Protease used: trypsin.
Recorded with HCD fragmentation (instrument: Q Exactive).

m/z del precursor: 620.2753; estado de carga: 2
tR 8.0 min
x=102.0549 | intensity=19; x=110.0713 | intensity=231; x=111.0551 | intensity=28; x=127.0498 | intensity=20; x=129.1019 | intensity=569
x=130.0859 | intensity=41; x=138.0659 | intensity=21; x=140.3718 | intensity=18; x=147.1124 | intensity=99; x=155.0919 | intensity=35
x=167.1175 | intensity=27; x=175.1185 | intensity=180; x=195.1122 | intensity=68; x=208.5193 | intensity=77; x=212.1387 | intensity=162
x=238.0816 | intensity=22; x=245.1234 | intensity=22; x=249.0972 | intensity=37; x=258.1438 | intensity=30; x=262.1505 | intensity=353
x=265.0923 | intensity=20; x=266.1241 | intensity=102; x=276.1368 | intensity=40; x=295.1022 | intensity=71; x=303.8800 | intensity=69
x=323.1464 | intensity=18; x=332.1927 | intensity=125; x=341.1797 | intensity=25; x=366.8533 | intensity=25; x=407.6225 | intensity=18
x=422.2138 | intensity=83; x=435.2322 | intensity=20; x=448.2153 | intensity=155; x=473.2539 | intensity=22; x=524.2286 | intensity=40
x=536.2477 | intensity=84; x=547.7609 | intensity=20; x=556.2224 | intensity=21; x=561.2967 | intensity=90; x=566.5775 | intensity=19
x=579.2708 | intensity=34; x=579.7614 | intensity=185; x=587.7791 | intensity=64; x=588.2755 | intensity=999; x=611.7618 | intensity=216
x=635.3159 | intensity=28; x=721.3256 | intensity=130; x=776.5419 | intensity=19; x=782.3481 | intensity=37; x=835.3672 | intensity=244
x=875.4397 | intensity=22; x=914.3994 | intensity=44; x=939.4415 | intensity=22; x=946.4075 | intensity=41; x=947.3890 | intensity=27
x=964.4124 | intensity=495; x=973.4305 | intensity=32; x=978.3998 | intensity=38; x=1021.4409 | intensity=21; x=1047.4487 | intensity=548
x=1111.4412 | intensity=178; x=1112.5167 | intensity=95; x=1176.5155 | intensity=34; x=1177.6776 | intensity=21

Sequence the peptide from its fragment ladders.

Precursor m/z 620.2753 at 2+ works out to 1238.536 Da neutral mass.

Take water plus a proton (19.018) as the start and read the y series from the C-terminus:
y1 175.1185: +156.1007 = R
y2 262.1505: +87.0320 = S
y? 448.2153: +186.0648 = tentatively W, or A + D, or E + G, order unknown
y? 561.2967: +113.0814 = L/I
y? 721.3256: +160.0289 = C(+57.02)
y? 835.3672: +114.0416 = N
y? 964.4124: +129.0452 = E
y? 1111.4412: +147.0288 = M(+15.99)
From the last y ion to the intact peptide (MH+): 128.10 = K

The b series goes from the N-terminus, and its starting value is a proton (1.007):
b2 276.1368: +275.1295 = tentatively F + Q, or K + M(+15.99), order unknown
b? 978.3998: +702.2630 = a gap (residues unknown)
MH+ less water exceeds the last b ion by 243.13, corresponding to tentatively D + K, or R + S, order unknown

These steps get as far as KM[+15.9949]ENC[+57.0215]L[186.0648 Da]SR, leaving the gaps open. Mass does not tell L from I, so L stands for either.

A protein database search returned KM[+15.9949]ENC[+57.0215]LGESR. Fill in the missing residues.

186.0648 Da is GE, whose residues add up to 186.064.
Whole peptide: calculated 1238.538 Da, measured 1238.536.

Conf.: 99%
Matched peaks: 588.2755 precursor-64(2+), 1047.4487 y9-64, 964.4124 y8, 262.1505 y2, 835.3672 y7, 611.7618 precursor-17(2+), 175.1185 y1, 1111.4412 y9, 212.1387 b2-64, 448.2153 y4, 721.3256 y6, 561.2967 y5, 914.3994 b8-64, 946.4075 y8-18, 276.1368 b2, 524.2286 y9-64(2+), 978.3998 b8, 947.3890 y8-17, 341.1797 b3-64, 245.1234 y2-17, 556.2224 y9(2+), 102.0549 immonium E